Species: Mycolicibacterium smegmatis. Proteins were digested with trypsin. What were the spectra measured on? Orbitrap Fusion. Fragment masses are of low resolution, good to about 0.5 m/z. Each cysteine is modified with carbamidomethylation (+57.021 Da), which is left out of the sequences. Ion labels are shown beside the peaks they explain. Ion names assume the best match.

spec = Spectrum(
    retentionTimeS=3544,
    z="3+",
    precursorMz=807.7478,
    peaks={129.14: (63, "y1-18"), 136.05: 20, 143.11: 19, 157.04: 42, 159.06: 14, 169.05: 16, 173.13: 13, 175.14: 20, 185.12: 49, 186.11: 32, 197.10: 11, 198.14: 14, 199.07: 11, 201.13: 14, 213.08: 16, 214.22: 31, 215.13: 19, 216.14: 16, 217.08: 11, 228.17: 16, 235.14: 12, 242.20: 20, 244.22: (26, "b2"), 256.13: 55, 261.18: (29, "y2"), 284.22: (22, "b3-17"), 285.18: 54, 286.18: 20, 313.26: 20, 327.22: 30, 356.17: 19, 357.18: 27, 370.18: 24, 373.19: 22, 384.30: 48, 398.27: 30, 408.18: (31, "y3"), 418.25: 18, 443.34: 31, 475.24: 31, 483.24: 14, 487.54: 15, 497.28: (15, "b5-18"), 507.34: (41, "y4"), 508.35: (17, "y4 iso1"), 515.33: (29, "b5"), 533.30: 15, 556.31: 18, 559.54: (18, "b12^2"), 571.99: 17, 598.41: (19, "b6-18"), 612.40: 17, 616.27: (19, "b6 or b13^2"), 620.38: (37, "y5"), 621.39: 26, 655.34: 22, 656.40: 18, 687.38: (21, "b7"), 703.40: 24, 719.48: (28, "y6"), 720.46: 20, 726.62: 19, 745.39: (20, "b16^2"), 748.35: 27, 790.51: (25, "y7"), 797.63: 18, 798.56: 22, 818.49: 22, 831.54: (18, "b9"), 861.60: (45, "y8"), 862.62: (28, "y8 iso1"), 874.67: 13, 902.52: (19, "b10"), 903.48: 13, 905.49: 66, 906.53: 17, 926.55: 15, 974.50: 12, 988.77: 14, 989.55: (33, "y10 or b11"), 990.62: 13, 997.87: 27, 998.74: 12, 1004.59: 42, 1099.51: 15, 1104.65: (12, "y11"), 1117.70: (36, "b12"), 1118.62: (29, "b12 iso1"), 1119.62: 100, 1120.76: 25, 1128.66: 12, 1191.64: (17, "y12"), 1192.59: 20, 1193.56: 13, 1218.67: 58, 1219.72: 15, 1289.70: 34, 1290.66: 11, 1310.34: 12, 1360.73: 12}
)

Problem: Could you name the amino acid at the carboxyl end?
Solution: It is lysine (K).

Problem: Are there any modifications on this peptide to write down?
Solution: Yes, modified as follows: oxidation on M23.

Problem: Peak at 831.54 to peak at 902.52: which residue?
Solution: The two peaks differ by 70.98; this matches alanine (A), residue mass 71.04.

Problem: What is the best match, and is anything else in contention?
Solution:
- KDGTITAGSASQISDGAAAVIVM(+15.99)NK (99%)

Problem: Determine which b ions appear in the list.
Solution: b2, b5, b7, b9, b10, b12 and b16.

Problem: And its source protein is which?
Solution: Probable acetyl-CoA acetyltransferase (MSMEG_4920, A0R1Y7), residues 234 to 258.

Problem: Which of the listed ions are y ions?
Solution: y2, y3, y4, y5, y6, y7, y8, y11 and y12.

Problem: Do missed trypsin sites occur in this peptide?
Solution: The number of missed sites is 1: after K1.